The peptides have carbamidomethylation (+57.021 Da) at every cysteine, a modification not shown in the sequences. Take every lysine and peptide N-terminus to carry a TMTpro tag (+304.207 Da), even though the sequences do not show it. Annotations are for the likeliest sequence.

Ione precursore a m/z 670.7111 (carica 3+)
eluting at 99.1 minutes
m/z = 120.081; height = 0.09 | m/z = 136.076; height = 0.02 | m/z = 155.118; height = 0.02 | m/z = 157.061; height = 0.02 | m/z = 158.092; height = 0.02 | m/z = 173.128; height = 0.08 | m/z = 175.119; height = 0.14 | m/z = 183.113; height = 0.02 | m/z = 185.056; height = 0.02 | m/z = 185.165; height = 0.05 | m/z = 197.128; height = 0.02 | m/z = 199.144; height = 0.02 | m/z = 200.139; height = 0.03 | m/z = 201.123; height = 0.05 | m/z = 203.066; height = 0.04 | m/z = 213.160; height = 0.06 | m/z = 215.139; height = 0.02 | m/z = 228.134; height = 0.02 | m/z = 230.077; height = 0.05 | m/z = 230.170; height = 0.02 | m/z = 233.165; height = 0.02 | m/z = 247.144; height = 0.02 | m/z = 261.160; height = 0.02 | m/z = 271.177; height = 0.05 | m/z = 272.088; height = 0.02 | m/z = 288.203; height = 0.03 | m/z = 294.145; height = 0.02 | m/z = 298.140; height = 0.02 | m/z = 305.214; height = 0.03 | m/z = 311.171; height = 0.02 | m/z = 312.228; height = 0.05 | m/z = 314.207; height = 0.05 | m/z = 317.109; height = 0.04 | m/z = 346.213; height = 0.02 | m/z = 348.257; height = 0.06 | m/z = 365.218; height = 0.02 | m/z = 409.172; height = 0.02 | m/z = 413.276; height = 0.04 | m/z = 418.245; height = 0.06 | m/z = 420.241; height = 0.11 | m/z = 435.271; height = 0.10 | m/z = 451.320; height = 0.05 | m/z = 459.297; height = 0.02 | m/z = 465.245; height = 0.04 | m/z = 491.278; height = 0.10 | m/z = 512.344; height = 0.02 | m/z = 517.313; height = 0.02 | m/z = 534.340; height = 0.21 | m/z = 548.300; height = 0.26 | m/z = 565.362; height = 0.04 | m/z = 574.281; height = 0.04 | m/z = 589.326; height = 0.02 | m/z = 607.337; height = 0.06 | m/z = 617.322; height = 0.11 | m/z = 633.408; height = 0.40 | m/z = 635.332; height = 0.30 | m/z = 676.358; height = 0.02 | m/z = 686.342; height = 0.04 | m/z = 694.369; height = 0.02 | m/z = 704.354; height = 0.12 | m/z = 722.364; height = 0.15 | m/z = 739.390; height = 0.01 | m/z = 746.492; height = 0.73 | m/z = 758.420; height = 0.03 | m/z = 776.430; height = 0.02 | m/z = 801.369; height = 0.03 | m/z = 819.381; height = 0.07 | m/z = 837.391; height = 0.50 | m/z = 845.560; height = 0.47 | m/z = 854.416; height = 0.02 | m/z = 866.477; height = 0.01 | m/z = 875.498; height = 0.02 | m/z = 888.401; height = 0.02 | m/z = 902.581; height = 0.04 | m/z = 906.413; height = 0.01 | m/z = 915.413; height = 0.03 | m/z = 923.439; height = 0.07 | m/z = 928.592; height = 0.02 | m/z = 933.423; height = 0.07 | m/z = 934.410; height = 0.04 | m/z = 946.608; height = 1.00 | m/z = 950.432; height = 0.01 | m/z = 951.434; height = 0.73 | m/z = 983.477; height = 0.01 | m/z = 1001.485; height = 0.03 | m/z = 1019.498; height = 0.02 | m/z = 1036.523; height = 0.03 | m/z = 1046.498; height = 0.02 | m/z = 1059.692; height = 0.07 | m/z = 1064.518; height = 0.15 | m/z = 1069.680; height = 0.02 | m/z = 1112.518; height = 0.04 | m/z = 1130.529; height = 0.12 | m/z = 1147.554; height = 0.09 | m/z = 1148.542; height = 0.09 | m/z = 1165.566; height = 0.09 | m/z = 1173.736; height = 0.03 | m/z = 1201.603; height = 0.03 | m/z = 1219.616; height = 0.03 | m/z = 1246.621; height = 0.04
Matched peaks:
  120.081 immonium F
  158.092 y1-NH3
  173.128 internal-TV-CO
  175.119 y1
  183.113 internal-TV-H2O
  185.056 internal-SD-H2O
  185.165 internal-VI-CO
  197.128 internal-IT-H2O
  199.144 internal-VV
  200.139 internal-NI-CO
  201.123 internal-TV
  203.066 internal-SD
  213.160 internal-VI
  215.139 internal-IT
  228.134 internal-NI
  230.077 internal-DN
  233.165 internal-FL-CO
  247.144 internal-VF
  261.160 internal-FL
  271.177 y2-NH3
  288.203 y2
  305.214 intact tag
  312.228 internal-VIV
  314.207 internal-ITV
  317.109 internal-SDN
  346.213 internal-VVF
  413.276 internal-TVIV
  418.245 y3-NH3
  420.241 b1
  435.271 y3
  459.297 internal-IVVF
  491.278 b2
  517.313 y4-NH3
  534.340 y4
  548.300 b3
  607.337 a4
  617.322 b4-H2O
  633.408 y5
  635.332 b4
  694.369 a5
  704.354 b5-H2O
  722.364 b5
  746.492 y6
  819.381 b6-H2O
  837.391 b6
  845.560 y7
  923.439 a7
  928.592 y8-H2O
  933.423 b7-H2O
  934.410 b7-NH3
  946.608 y8
  951.434 b7
  1036.523 a8
  1046.498 b8-H2O
  1059.692 y9
  1064.518 b8
  1147.554 b9-H2O
  1148.542 b9-NH3
  1165.566 b9
  1173.736 y10
  1246.621 b10-H2O
Suggested sequence: DAGSSDNITVIVVFLR
Match confidence: confident
Not ruled out: -
Mods: only the fixed ones | Calculated monoisotopic mass: 2009.1118 Da | Precursor error: -0.2 ppm | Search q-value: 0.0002 | Protein's organism: Rattus norvegicus

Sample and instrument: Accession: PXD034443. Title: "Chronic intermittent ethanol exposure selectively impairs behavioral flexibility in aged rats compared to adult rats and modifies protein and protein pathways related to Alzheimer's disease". Species: Rattus norvegicus. Sample details: material: hippocampus; time: aged (70 weeks old at start); tmt mix: ethanol gavage and water gavage rats; fraction: 8. Enzyme used for proteolysis: trypsin. Measured on Q Exactive HF.